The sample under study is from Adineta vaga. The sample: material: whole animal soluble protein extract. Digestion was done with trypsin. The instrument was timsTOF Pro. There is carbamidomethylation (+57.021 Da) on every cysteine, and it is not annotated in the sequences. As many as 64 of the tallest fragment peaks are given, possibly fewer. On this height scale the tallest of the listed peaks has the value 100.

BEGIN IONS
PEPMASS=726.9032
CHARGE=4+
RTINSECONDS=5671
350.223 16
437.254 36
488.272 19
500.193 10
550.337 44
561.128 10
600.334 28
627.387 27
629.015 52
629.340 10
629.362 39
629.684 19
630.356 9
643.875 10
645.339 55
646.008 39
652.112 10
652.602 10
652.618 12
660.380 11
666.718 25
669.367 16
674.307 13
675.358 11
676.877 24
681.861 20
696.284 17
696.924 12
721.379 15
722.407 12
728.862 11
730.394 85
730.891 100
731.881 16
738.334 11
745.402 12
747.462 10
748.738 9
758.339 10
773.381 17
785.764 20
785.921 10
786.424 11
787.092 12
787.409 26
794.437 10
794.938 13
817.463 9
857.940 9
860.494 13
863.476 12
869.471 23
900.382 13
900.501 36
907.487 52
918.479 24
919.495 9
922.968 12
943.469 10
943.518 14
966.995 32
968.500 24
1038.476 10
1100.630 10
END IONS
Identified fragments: b4 at 437.254, b5 at 550.337, y5 at 627.387, y16+++ at 629.015, y22++++ at 652.112, y17+++ at 666.718, y23++++ at 676.877, y11++ at 681.861, y12-H2O++ at 721.379, prec-H2O++++ at 722.407, y12++ at 730.394, y12++ M+1 at 730.891, y20+++ at 785.764, y13-NH3++ at 785.921, y13-NH3++ M+1 at 786.424, y6 at 787.409, y13++ at 794.437, y13++ M+1 at 794.938, y7 at 900.501, b8 at 907.487
Call: SIVHILEDLPSLKPPLDHLCELLPR 0.90
Calculated monoisotopic mass: 2903.5943 Da | Precursor mass error: -3.6 ppm | Intensity explained: 47% | Backbone bonds with an ion: 12 of 24 | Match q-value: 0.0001 | Neutral mass: 2903.584 Da | Order not fixed by the main ion series: S1-I2, L6-D8, P10-L12, P15-H18, E21-R25